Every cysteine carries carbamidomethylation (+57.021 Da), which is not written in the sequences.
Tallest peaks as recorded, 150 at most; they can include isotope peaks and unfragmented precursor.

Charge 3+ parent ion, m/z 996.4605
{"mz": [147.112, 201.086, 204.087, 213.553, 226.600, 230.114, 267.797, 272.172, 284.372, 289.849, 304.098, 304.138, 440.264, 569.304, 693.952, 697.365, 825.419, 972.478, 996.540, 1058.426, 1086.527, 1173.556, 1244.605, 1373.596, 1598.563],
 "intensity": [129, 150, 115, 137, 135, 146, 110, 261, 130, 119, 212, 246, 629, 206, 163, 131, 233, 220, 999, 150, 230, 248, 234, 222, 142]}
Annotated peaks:
- y2 +PR, 272.17
- y4 +PA, 440.26
- y5 +E, 569.30
- y6 +Q, 697.37
- y7 +Q, 825.42
- y8 +F, 972.48
- y9 +N, 1086.53
- y10 +S, 1173.56
- y11 +A, 1244.61
- b10, 1058.43
- b13 +PFA, 1373.60
- int(EA), 201.09
Putative peptide: DQGEAGLEEEPFALGAEASNFQQEPAPR (very likely)
Mods: none | Molecular formula: C128H191N35O48 | Share of listed intensity explained: 51% | Cleavages seen: 11 of 27 | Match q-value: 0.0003 | Source protein: Synaptopodin (SYNPO, E1BA93)

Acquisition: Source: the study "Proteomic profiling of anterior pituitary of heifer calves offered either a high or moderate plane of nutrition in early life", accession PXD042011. The sample derives from Bos taurus. The sample: material: anterior pituitary; time: 21 weeks of age. The proteins were cleaved with trypsin. Setup: Q Exactive HF, HCD.